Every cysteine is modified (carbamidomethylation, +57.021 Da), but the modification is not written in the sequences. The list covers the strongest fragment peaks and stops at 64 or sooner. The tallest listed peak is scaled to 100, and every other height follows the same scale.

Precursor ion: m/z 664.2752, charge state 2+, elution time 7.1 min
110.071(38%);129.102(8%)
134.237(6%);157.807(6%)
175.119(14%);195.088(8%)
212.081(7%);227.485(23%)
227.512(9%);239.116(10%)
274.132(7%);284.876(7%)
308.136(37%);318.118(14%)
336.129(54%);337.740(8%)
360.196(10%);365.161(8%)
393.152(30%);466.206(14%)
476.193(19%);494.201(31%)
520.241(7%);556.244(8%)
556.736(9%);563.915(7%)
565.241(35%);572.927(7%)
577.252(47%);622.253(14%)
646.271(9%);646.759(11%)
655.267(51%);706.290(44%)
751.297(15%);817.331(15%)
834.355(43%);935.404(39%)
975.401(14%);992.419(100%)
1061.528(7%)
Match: [Gln->pyro-Glu]-QSHGTQEGCANR, secure
Elemental formula: C50H78N20O21S
Theoretical neutral mass: 1326.5371 Da
Error: -1.0 ppm
Explained intensity: 83%
Bonds covered: 8 of 11
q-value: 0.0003
From protein: Repetin (RPTN, A0A3Q1M4I0)
Neutral mass: 1326.536 Da
Interpreted peaks:
110.071	Imm-H
175.119	y1
195.088	int HG
308.136	a3
318.118	b3-H2O
336.129	b3
360.196	y3
393.152	b4
466.206	a5
476.193	b5-H2O
494.201	b5
556.244	y10-H2O^2+
556.736	y10-NH3^2+
565.241	y10^2+
577.252	y5
622.253	b6
655.267	precursor-H2O^2+
706.290	y6
751.297	b7
817.331	y7-NH3
834.355	y7
935.404	y8
975.401	y9-NH3
992.419	y9

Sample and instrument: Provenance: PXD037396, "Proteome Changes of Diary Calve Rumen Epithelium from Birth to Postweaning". Organism(s): Bos taurus. The sample: strain: Holstein; material: rumen epithelium. Proteins were subjected to digestion with trypsin. Peptides were fragmented with HCD and the spectra were recorded on Q Exactive HF.